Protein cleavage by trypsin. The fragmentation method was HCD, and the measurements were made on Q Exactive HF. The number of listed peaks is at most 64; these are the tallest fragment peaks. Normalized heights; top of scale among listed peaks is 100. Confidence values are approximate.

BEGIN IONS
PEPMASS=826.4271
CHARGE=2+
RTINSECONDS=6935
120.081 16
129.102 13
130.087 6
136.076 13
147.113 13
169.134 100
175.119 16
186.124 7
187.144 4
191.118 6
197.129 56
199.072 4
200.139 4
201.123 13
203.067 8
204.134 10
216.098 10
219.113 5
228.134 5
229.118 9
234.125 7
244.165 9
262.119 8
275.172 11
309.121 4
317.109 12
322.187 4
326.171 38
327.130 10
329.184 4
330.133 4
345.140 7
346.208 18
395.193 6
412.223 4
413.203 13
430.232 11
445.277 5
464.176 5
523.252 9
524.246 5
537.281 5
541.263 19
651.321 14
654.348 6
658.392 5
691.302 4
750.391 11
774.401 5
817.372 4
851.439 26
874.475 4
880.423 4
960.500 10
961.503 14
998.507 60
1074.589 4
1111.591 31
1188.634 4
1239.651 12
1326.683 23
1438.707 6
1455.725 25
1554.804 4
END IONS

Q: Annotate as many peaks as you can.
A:
- 169.134: a2
- 998.507: y8
- 197.129: b2
- 326.171: b3
- 1111.591: y9
- 851.439: y7
- 1455.725: y12
- 1326.683: y11
- 541.263: b5
- 120.081: Imm-F
- 175.119: y1
- 651.321: y5
- 413.203: b4
- 201.123: internal TV
- 1239.651: y10
- 750.391: y6
- 216.098: internal SQ
- 327.130: internal ESQ-H2O
- 523.252: b5-H2O
- 229.118: internal VE
- 345.140: internal ESQ
- 654.348: b6
- 1438.707: y12-NH3
- 395.193: b4-H2O
- 537.281: y4
- 1554.804: y13
- 329.184: internal SQI
- 322.187: y2

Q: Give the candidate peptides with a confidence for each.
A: PVESQIFTVNSQFR (prob. 0.99)

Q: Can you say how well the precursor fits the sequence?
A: Error in ppm: +1.9 (calculated m/z 826.4256).

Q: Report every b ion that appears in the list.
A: b2, b3, b4, b5 and b6.